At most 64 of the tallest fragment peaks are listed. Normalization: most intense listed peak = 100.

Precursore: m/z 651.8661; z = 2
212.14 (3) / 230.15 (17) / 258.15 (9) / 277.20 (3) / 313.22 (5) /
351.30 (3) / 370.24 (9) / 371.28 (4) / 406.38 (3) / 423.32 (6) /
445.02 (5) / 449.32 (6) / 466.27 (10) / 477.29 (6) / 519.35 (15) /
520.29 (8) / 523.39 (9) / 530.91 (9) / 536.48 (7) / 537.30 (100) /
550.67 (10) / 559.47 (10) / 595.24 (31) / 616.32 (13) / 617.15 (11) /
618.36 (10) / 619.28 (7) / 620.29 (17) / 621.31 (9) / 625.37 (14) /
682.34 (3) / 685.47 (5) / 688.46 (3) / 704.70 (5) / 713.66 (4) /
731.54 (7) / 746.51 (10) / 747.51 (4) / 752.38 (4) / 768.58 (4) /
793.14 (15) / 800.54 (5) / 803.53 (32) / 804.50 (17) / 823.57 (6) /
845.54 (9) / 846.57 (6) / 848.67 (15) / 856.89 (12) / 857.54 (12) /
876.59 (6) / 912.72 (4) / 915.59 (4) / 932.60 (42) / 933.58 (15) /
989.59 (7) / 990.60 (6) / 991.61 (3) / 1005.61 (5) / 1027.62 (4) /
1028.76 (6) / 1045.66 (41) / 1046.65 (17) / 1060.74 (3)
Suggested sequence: [+57.0215]-SLLSNLDEVKK
Conf.: 60%
Other contenders: anything else, probability 40%
Neutral mass: 1301.718 Da
Peak assignments: 230.15 [a2], 258.15 [b2], 371.28 [b3], 423.32 [y7^2], 523.39 [y9^2], 618.36 [y5], 685.47 [b6], 731.54 [y6], 800.54 [b7], 845.54 [y7], 846.57 [y7 isotope], 915.59 [y8-NH3], 932.60 [y8], 933.58 [y8 isotope], 1027.62 [y9-H2O], 1045.66 [y9], 1046.65 [y9 isotope]

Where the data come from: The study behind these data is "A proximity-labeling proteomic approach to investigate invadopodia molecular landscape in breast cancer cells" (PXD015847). Source organism: Homo sapiens. The sample: strain: MDA-MB-231; material: cells; extract: avidin pulldown of biotinylated proteins. The peptides come from proteins digested with trypsin. Measurements were performed with LTQ Orbitrap Velos as the instrument. Fragments were measured at unit resolution, so match them within 0.5 m/z.